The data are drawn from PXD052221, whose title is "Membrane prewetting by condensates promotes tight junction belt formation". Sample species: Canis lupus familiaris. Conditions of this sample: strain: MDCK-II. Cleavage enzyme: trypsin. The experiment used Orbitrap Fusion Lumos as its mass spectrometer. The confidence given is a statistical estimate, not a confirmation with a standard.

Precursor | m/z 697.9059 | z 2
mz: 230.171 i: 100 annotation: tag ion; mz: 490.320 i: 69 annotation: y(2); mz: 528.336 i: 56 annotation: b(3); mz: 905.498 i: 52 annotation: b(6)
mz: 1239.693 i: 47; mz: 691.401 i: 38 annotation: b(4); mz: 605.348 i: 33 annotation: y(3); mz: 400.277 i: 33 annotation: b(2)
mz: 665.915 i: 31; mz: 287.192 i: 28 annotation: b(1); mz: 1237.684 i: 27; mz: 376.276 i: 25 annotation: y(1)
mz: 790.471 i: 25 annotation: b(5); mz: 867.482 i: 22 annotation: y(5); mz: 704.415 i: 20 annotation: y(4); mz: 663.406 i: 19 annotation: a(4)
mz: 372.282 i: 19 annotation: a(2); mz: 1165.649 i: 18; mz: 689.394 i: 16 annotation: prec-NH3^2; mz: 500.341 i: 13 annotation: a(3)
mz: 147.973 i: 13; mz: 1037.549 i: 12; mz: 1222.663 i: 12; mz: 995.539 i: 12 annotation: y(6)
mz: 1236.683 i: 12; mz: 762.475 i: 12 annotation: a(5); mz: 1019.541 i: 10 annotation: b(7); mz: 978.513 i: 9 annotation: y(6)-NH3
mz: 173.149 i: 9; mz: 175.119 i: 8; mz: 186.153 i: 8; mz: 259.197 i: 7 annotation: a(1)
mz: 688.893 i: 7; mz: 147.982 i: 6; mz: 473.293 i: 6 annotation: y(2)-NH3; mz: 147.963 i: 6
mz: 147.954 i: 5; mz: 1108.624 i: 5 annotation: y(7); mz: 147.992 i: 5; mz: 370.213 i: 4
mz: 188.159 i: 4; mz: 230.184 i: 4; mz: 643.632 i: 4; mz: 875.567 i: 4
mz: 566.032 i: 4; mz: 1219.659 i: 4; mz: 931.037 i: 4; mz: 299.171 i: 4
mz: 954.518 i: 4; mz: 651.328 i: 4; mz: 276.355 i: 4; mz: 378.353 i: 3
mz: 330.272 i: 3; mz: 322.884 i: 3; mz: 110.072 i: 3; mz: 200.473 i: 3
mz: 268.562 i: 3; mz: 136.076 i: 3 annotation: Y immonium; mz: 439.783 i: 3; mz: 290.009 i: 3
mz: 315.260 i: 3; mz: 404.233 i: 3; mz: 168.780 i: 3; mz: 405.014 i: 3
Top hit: [TMT6plex]-GLQYVDNK[TMT6plex]
Probability correct: 0.99
Modified residues: a TMT 6/10/11-plex tag on the N-terminus and a TMT 6/10/11-plex tag on K8; Calculated mass: 1393.7971 Da; Precursor error: +0.1 ppm; Bonds covered: 7 of 7; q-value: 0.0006; Protein: Ezrin (EZR, A0A8C0NG72); Position in protein: 46-53; Organism: Canis lupus; Precursor neutral mass: 1393.797 Da